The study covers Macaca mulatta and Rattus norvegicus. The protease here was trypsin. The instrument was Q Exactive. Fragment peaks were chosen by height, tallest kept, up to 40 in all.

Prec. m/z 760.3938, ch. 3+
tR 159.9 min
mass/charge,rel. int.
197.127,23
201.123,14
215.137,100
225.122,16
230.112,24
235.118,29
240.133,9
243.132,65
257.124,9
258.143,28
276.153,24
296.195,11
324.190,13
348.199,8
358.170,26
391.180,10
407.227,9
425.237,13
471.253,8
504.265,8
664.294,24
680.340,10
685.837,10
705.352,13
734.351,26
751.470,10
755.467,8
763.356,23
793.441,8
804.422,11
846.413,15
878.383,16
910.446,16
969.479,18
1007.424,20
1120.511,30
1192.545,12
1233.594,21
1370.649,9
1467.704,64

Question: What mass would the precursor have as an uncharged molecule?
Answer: Subtract 1.00728 from the m/z and multiply the result by 3: 2278.160 Da.

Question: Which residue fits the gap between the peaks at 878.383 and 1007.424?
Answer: Subtraction gives 129.041, which matches the residue mass of glutamate (E) (129.043).

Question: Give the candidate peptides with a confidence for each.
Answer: ELVTQQLPHLLEDVGCLDEK [99%]

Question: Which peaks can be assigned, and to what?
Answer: 276.153 is y2 | 391.180 is y3 | 504.265 is y4 | 664.294 is y6 | 763.356 is y7 | 878.383 is y8 | 1007.424 is y9 | 1120.511 is y10 | 1233.594 is y11 | 1370.649 is y12 | 685.837 is y12++ | 1467.704 is y13 | 734.351 is y13++ | 969.479 is y17++ | 243.132 is b2 | 258.143 is y2-H2O | 846.413 is y15-NH3++ | 910.446 is y16-NH3++ | 225.122 is b2-H2O | 324.190 is b3-H2O | 425.237 is b4-H2O | 215.137 is a2 | 201.123 is internal VT | 230.112 is internal TQ | 235.118 is internal PH | 257.124 is internal QQ | 348.199 is internal LPH | 358.170 is internal TQQ | 471.253 is internal TQQL | 705.352 is internal PHLLED

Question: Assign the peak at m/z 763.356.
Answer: What appears at m/z 763.356 is y7, namely the last 7 residues (VGCLDEK), charge 1+.